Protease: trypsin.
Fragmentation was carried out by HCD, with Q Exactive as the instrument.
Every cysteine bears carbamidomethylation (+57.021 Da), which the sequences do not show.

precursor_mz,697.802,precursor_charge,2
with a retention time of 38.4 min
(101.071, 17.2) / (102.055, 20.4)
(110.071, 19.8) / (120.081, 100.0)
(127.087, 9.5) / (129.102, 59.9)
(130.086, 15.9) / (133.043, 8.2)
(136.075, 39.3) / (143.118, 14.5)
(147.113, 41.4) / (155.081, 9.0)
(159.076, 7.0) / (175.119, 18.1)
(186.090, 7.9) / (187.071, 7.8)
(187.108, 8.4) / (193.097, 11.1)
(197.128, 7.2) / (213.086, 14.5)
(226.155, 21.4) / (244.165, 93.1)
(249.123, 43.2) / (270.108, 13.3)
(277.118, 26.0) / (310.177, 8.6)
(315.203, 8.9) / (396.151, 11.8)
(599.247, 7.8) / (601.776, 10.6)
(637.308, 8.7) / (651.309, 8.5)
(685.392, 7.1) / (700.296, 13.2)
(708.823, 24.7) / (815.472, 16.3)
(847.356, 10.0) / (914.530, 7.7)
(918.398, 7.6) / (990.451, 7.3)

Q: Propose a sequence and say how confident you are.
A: FEEAAFTCEYK
Match probability: 0.99

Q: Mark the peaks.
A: immonium E 102.055; immonium F 120.081; y1-H2O 129.102; y1-NH3 130.086; immonium C(cam) 133.043; immonium Y 136.075; y1 147.113; a2 249.123; b2 277.118; y2 310.177; y4 599.247; y5 700.296; y6 847.356; y7 918.398

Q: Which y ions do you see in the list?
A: y1, y2, y4, y5, y6 and y7.